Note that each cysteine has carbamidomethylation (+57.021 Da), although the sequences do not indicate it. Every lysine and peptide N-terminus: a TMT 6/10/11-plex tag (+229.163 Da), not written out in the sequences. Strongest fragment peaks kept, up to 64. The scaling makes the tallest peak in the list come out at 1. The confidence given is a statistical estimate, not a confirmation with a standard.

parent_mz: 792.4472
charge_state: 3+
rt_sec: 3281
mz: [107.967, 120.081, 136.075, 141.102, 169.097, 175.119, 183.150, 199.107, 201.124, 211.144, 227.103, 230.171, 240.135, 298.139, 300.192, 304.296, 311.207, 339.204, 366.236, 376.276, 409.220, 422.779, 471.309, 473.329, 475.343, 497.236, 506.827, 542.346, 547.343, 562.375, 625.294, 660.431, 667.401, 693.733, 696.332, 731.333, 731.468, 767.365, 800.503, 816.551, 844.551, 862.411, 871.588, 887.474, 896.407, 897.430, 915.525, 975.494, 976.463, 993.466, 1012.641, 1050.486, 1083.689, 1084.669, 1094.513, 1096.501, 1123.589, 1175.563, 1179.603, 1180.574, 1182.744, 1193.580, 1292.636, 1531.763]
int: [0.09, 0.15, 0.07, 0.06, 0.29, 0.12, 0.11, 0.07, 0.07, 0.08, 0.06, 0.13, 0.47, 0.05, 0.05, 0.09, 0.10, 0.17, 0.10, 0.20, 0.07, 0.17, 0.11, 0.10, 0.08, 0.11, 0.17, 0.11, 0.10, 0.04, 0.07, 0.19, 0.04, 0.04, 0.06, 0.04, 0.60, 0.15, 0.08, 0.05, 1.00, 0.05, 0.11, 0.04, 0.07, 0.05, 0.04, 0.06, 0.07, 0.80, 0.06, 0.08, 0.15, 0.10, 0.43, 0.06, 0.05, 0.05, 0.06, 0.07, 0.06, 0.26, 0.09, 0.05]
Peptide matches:
1. GFLLALPAAVVTPEAASEAYR (99%)
Protein: Phosphatidylinositol 3-kinase regulatory subunit beta (Pik3r2, Q63788); Organism: Rattus norvegicus; Observed mass: 2374.320 Da; Residues the ladder does not order: G1-L3, P7-A8, A9-V10, S17-E18, A19-Y20
Peak identities: 844.551 = b6 | 993.466 = y9 | 731.468 = b5 | 240.135 = int(PAA) | 1094.513 = y10 | 169.097 = int(PA) | 1193.580 = y11 | 660.431 = b4 | 339.204 = int(PAAV) | 767.365 = y7 | 120.081 = Imm-F | 230.171 = cleaved tag | 175.119 = y1 | 183.150 = int(LP-CO) | 497.236 = y9²⁺ | 547.343 = b3 | 211.144 = int(LP) | 896.407 = y8 | 136.075 = Imm-Y | 199.107 = int(TP) | 625.294 = y5 | 201.124 = int(VT) | 409.220 = y3 | 141.102 = int(PA-CO) | 1182.744 = b10 | 696.332 = y6 | 1012.641 = b8 | 227.103 = int(PE) | 300.192 = int(VVT) | 1175.563 = y11-H2O | 298.139 = int(PEA) | 816.551 = a6

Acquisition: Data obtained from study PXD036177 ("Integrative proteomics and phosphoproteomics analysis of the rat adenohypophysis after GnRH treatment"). The sample was sourced from Rattus norvegicus. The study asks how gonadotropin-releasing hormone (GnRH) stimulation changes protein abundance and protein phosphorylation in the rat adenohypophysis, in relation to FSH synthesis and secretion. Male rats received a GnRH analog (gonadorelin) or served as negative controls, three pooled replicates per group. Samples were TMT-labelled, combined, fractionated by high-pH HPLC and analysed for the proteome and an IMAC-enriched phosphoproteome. Sample conditions: material: adenohypophysis; multiplexed conditions: negative control and GnRH (gonadorelin) treated. Proteins were digested with trypsin. Instrument and fragmentation method: Q Exactive HF, HCD.